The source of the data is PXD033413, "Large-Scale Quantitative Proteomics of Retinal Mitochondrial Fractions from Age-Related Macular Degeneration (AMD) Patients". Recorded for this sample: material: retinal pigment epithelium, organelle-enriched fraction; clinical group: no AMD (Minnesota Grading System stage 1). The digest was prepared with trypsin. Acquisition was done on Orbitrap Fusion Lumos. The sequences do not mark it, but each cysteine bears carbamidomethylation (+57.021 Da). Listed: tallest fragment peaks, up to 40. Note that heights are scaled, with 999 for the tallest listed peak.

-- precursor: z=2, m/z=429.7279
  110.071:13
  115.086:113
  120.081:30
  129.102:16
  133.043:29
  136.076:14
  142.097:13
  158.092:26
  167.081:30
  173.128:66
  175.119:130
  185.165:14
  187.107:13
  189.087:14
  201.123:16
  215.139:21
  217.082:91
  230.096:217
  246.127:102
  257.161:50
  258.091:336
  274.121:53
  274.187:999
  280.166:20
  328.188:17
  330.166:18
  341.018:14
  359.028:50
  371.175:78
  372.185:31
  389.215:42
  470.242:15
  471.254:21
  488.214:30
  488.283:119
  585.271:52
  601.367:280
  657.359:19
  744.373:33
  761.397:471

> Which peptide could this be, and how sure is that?
#1 PCIVDVR (prob. 99%)

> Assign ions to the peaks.
imm C(cam) (133.043), y1-NH3 (158.092), y1 (175.119), a2 (230.096), int(CI-CO) (246.127), y2-NH3 (257.161), b2 (258.091), int(CI) (274.121), y2 (274.187), int(IVD) (328.188), b3 (371.175), y3-NH3 (372.185), y3 (389.215), b4 (470.242), y4-NH3 (471.254), int(CIVD) (488.214), y4 (488.283), b5 (585.271), y5 (601.367), y6-NH3 (744.373), y6 (761.397)